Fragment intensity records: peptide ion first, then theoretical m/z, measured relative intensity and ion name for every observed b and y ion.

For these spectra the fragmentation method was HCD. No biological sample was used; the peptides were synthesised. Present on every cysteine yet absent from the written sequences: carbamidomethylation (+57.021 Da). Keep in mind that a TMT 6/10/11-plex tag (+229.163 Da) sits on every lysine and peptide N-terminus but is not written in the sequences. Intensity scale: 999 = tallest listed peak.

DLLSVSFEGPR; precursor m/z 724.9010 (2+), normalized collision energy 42
    175.119 Th / 290 = y1
    272.172 Th / 120 = y2
    329.193 Th / 979 = y3
    345.197 Th / 999 = b1
    458.281 Th / 450 = b2
    571.365 Th / 400 = b3
    605.304 Th / 60 = y5
    658.397 Th / 410 = b4
    692.336 Th / 90 = y6
    757.466 Th / 150 = b5
    791.405 Th / 50 = y7
    844.498 Th / 200 = b6
    878.437 Th / 160 = y8
    991.521 Th / 120 = y9
    1104.605 Th / 230 = y10
    1120.609 Th / 40 = b8
    1177.630 Th / 20 = b9
    1274.683 Th / 30 = b10

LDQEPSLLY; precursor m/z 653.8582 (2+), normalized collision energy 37
    182.081 Th / 110 = y1
    295.165 Th / 110 = y2
    343.254 Th / 80 = b1
    458.281 Th / 210 = b2
    586.340 Th / 230 = b3
    715.382 Th / 999 = b4
    812.435 Th / 60 = b5
    899.467 Th / 679 = b6
    1012.551 Th / 360 = b7
    1125.635 Th / 20 = b8

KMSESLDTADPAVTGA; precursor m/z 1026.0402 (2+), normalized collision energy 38
    147.076 Th / 30 = y2
    248.124 Th / 70 = y3
    347.193 Th / 20 = y4
    515.282 Th / 50 = y6
    587.428 Th / 120 = b1
    675.871 Th / 210 = b8²⁺
    711.389 Th / 110 = b9²⁺
    718.469 Th / 40 = b2
    768.903 Th / 999 = b10²⁺
    805.501 Th / 20 = b3
    817.429 Th / 70 = b11²⁺
    852.948 Th / 50 = b12²⁺
    934.543 Th / 50 = b4
    1021.575 Th / 40 = b5
    1134.659 Th / 30 = b6
    1249.686 Th / 110 = b7
    1350.734 Th / 30 = b8
    1421.771 Th / 20 = b9
    1536.798 Th / 80 = b10

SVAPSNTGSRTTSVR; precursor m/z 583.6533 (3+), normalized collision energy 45
    175.119 Th / 829 = y1
    274.187 Th / 40 = y2
    317.202 Th / 370 = b1
    361.219 Th / 90 = y3
    416.271 Th / 589 = b2
    432.238 Th / 40 = y8²⁺
    462.267 Th / 100 = y4
    487.308 Th / 999 = b3
    563.315 Th / 190 = y5
    583.300 Th / 40 = y11²⁺
    631.826 Th / 120 = y12²⁺
    667.345 Th / 60 = y13²⁺
    671.393 Th / 140 = b5
    694.870 Th / 40 = b12²⁺
    738.386 Th / 60 = b13²⁺
    785.435 Th / 80 = b6
    787.920 Th / 40 = b14²⁺

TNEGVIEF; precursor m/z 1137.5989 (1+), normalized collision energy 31
    331.218 Th / 150 = b1
    445.261 Th / 150 = b2
    574.303 Th / 310 = b3
    631.325 Th / 549 = b4
    730.393 Th / 999 = b5
    843.477 Th / 529 = b6
    972.520 Th / 480 = b7

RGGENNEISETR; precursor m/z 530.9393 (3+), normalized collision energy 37
    175.119 Th / 307 = y1
    276.167 Th / 922 = y2
    315.182 Th / 179 = b4²⁺
    372.204 Th / 154 = b5²⁺
    405.209 Th / 102 = y3
    429.225 Th / 282 = b6²⁺
    492.241 Th / 692 = y4
    493.746 Th / 999 = b7²⁺
    550.288 Th / 256 = b8²⁺
    593.804 Th / 256 = b9²⁺
    605.325 Th / 435 = y5
    629.357 Th / 26 = b4
    658.326 Th / 435 = b10²⁺
    734.368 Th / 154 = y6
    743.400 Th / 51 = b5
    848.411 Th / 51 = y7
    857.443 Th / 51 = b6
    962.454 Th / 51 = y8
    986.485 Th / 128 = b7
    1205.539 Th / 51 = y11

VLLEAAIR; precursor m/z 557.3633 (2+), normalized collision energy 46
    175.119 Th / 999 = y1
    288.203 Th / 100 = y2
    329.239 Th / 390 = b1
    359.240 Th / 40 = y3
    430.277 Th / 270 = y4
    442.323 Th / 410 = b2
    555.407 Th / 310 = b3
    559.320 Th / 50 = y5
    672.404 Th / 90 = y6
    684.449 Th / 629 = b4
    755.486 Th / 340 = b5
    785.488 Th / 130 = y7
    826.524 Th / 100 = b6

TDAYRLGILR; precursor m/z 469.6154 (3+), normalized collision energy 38
    175.119 Th / 649 = y1
    288.203 Th / 70 = y2
    331.218 Th / 70 = b1
    364.250 Th / 40 = y6²⁺
    401.287 Th / 40 = y3
    418.727 Th / 140 = b5²⁺
    445.782 Th / 40 = y7²⁺
    446.245 Th / 639 = b2
    458.309 Th / 440 = y4
    481.301 Th / 999 = y8²⁺
    503.780 Th / 230 = b7²⁺
    517.282 Th / 420 = b3
    538.814 Th / 100 = y9²⁺
    560.322 Th / 310 = b8²⁺
    571.393 Th / 340 = y5
    616.864 Th / 170 = b9²⁺
    680.345 Th / 110 = b4

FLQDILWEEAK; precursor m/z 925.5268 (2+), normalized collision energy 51
    376.276 Th / 150 = y1
    377.239 Th / 999 = b1
    447.313 Th / 130 = y2
    490.323 Th / 310 = b2
    576.355 Th / 40 = y3
    618.381 Th / 170 = b3
    705.398 Th / 30 = y4
    733.408 Th / 819 = b4
    846.492 Th / 50 = b5
    891.477 Th / 10 = y5
    959.576 Th / 20 = b6

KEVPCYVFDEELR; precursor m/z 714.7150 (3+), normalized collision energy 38
    175.119 Th / 190 = y1
    288.203 Th / 310 = y2
    294.218 Th / 70 = b1²⁺
    358.739 Th / 999 = b2²⁺
    408.273 Th / 360 = b3²⁺
    417.246 Th / 70 = y3
    456.800 Th / 50 = b4²⁺
    536.815 Th / 270 = b5²⁺
    546.288 Th / 280 = y4
    587.428 Th / 40 = b1
    618.347 Th / 190 = b6²⁺
    661.315 Th / 70 = y5
    664.303 Th / 10 = y10²⁺
    667.881 Th / 120 = b7²⁺
    716.471 Th / 150 = b2
    741.415 Th / 20 = b8²⁺
    798.928 Th / 90 = b9²⁺
    808.384 Th / 140 = y6
    815.539 Th / 80 = b3
    863.450 Th / 30 = b10²⁺
    907.452 Th / 80 = y7
    927.971 Th / 20 = b11²⁺
    984.513 Th / 10 = b12²⁺
    1070.515 Th / 70 = y8
    1072.623 Th / 10 = b5
    1230.546 Th / 40 = y9
    1327.599 Th / 140 = y10
    1426.667 Th / 10 = y11

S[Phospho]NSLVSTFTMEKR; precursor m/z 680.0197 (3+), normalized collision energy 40
    175.119 Th / 999 = y1
    266.692 Th / 829 = y2²⁺
    331.213 Th / 120 = y3²⁺
    396.734 Th / 100 = y4²⁺
    397.169 Th / 220 = b1
    447.257 Th / 70 = y5²⁺
    511.211 Th / 60 = b2
    520.792 Th / 160 = y6²⁺
    532.377 Th / 290 = y2
    571.315 Th / 80 = y7²⁺
    598.244 Th / 180 = b3
    614.831 Th / 260 = y8²⁺
    661.419 Th / 170 = y3
    664.366 Th / 260 = y9²⁺
    711.328 Th / 120 = b4
    720.908 Th / 130 = y10²⁺
    764.424 Th / 180 = y11²⁺
    792.460 Th / 120 = y4
    810.396 Th / 130 = b5
    821.445 Th / 140 = y12²⁺
    893.508 Th / 609 = y5
    1040.576 Th / 160 = y6
    1141.624 Th / 110 = y7
    1228.656 Th / 470 = y8
    1327.724 Th / 180 = y9

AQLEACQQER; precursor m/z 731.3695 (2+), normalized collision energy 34
    175.119 Th / 999 = y1
    301.207 Th / 819 = b1
    429.266 Th / 809 = b2
    432.220 Th / 50 = y3
    542.350 Th / 420 = b3
    560.279 Th / 90 = y4
    671.393 Th / 919 = b4
    720.309 Th / 200 = y5
    742.430 Th / 699 = b5
    791.346 Th / 799 = y6
    902.460 Th / 529 = b6
    920.389 Th / 420 = y7
    1030.519 Th / 360 = b7
    1033.473 Th / 529 = y8
    1158.578 Th / 240 = b8
    1161.532 Th / 589 = y9
    1287.620 Th / 360 = b9

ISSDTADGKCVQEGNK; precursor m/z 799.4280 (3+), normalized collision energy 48
    343.254 Th / 999 = b1
    376.276 Th / 609 = y1
    430.286 Th / 420 = b2
    490.319 Th / 200 = y2
    517.318 Th / 160 = b3
    547.340 Th / 669 = y3
    632.345 Th / 869 = b4
    667.372 Th / 60 = b9²⁺
    676.383 Th / 270 = y4
    733.393 Th / 280 = b5
    739.414 Th / 60 = y9²⁺
    747.387 Th / 60 = b10²⁺
    804.430 Th / 270 = b6
    903.510 Th / 80 = y6
    919.457 Th / 430 = b7
    976.478 Th / 70 = b8

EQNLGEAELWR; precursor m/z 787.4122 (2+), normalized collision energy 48
    175.119 Th / 999 = y1
    359.213 Th / 709 = b1
    361.198 Th / 160 = y2
    474.282 Th / 210 = y3
    487.271 Th / 500 = b2
    601.314 Th / 789 = b3
    674.362 Th / 160 = y5
    714.398 Th / 200 = b4
    771.420 Th / 290 = b5
    860.426 Th / 40 = y7
    900.462 Th / 320 = b6
    971.500 Th / 90 = b7
    1100.542 Th / 30 = b8